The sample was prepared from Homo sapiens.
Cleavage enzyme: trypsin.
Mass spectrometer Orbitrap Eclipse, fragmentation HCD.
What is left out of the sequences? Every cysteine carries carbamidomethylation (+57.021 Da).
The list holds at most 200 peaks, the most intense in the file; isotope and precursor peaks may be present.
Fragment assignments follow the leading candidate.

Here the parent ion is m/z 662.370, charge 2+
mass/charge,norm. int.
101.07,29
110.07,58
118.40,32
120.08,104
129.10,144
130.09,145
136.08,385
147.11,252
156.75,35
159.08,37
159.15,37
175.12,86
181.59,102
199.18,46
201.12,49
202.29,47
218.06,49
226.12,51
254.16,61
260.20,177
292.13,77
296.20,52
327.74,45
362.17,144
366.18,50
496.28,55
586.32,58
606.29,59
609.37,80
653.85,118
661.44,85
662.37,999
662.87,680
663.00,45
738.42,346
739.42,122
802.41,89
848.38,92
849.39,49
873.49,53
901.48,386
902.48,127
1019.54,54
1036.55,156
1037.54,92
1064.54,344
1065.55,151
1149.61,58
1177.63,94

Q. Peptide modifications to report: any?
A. No modification to report.

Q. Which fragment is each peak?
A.
147.11 y1
260.20 y2
586.32 y4
254.16 b2
496.28 b4
609.37 b5
738.42 b6
901.48 b7
1064.54 b8
1177.63 b9
129.10 y1-H2O
130.09 y1-NH3
1149.61 y9-H2O
1036.55 a8
653.85 precursor-NH3++
662.37 precursor++
136.08 Y immonium
662.87 precursor++ M+1
739.42 b6 M+1
902.48 b7 M+1
1037.54 a8 M+1
1065.55 b8 M+1

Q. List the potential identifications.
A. RPELLEYYIK
Conf.: 99%

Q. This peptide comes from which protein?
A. E3 ubiquitin/ISG15 ligase TRIM25 (TRIM25, Q14258), residues 449 to 458.

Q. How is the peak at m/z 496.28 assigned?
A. mz=496.28; ion=b4; description=the first 4 residues (RPEL), charge 1+

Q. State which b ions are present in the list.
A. b2, b4, b5, b6, b7, b8 and b9.